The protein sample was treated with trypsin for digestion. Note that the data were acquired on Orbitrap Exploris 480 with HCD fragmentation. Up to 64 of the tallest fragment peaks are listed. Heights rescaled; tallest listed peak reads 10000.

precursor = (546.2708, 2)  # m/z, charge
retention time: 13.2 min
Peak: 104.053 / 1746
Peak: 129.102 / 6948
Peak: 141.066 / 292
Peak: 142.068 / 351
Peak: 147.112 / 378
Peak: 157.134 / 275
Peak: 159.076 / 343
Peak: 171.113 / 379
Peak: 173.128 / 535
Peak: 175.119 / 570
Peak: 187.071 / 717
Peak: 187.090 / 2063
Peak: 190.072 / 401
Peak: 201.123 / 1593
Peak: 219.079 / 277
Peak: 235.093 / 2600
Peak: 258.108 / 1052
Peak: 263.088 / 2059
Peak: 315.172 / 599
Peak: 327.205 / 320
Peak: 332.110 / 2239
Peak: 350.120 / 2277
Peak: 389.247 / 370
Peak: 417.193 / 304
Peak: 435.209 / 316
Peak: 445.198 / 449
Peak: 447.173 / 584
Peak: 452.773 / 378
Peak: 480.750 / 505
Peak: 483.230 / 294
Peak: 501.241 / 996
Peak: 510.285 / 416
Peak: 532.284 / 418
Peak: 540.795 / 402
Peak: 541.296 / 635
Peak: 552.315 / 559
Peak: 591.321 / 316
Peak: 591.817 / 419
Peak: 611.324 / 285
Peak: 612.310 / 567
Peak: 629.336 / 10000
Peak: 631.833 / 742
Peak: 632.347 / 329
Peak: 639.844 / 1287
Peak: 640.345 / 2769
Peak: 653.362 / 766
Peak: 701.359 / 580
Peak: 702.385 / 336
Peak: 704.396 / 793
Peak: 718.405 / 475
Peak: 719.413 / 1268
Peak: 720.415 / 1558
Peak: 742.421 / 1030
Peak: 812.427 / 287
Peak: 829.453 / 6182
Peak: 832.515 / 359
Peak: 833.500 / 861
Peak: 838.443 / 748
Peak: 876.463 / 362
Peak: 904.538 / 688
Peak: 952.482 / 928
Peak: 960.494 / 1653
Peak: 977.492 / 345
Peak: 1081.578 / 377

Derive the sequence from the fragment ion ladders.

The 2+ precursor ion, m/z 546.2708, has neutral mass 1090.527 Da.

y ions, from the C-terminus, starting at water plus a proton (19.018):
y1 147.112: +128.094 = K
y 532.284: +385.172 = a gap of unknown composition
y 629.336: +97.052 = P
y 742.421: +113.085 = L/I
y 829.453: +87.032 = S
y 960.494: +131.041 = M
The last y ion falls 131.04 short of MH+, which corresponds to M

b series, read from the N-terminus, beginning at a proton (1.007):
b2 263.088: +262.081 = a gap consistent with D + F, or D + M(+15.99), or M + M
b3 350.120: +87.032 = S

Partial sequence: MMSLP{385.172}K. L stands for leucine or isoleucine, which have the same mass.

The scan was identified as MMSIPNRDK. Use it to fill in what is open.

- NRD: calculated 385.171, observed 385.172
Peptide mass: 1090.526 Da (calculated).

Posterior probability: 99%
Peak annotations: 629.336 = y5; 129.102 = y1-H2O; 829.453 = y7; 235.093 = a2; 350.120 = b3; 332.110 = b3-H2O; 263.088 = b2; 104.053 = imm M; 960.494 = y8; 201.123 = int SI; 742.421 = y6; 315.172 = y5^2; 612.310 = y5-NH3; 173.128 = int SI-CO; 480.750 = y8^2; 445.198 = b4-H2O; 532.284 = y4; 147.112 = y1; 483.230 = int PNRD; 812.427 = y7-NH3; 611.324 = y5-H2O; 219.079 = int MS
Probable co-eluting peptide: DLKPTKNGQTYTIR, charge 3, m/z 545.63; its peaks: 175.119 = y1; 552.315 = y4; 653.362 = y5; 838.443 = y7; 952.482 = y8